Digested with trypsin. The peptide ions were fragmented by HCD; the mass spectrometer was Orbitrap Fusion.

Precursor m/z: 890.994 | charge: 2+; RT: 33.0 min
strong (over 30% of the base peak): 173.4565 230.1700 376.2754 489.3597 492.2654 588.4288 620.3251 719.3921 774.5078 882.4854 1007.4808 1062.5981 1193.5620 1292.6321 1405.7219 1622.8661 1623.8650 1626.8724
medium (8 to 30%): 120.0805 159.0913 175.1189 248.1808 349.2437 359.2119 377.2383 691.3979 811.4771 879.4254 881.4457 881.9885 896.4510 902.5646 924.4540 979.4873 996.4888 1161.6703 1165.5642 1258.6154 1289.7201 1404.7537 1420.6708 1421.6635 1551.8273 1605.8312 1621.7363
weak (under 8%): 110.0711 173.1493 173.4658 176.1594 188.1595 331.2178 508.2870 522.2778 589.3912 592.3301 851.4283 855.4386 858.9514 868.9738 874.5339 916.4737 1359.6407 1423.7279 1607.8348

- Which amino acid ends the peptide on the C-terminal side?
  Lysine, i.e. K.

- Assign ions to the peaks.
  - Imm-F, 120.0805
- Imm-W, 159.0913
- intact tag, 230.1700
- a1+, 349.2437
- y1+, 376.2754
- b1+, 377.2383
- y2+, 489.3597
- b2+, 492.2654
- y3+, 588.4288
- a3+, 592.3301
- b3+, 620.3251
- a4+, 691.3979
- b4+, 719.3921
- y4+, 774.5078
- a5+, 851.4283
- b5+, 879.4254
- precursor-H2O++, 881.9885
- precursor-NH3++, 882.4854
- y5+, 902.5646
- a6+, 979.4873
- b6+, 1007.4808
- y6+, 1062.5981
- y7+, 1161.6703
- a7+, 1165.5642
- b7+, 1193.5620
- y8+, 1289.7201
- b8+, 1292.6321
- y9+, 1404.7537
- b9+, 1405.7219

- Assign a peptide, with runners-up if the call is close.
  (+229.16)-FDQVC(+57.02)QWVLK(+229.16)
Match confidence: 0.99

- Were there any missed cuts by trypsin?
  It has none.

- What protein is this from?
  Serine/threonine-protein kinase mTOR (MTOR, P42345), residues 370 to 379.

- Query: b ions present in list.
  b1, b2, b3, b4, b5, b6, b7, b8 and b9.

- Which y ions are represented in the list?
  y1, y2, y3, y4, y5, y6, y7, y8 and y9.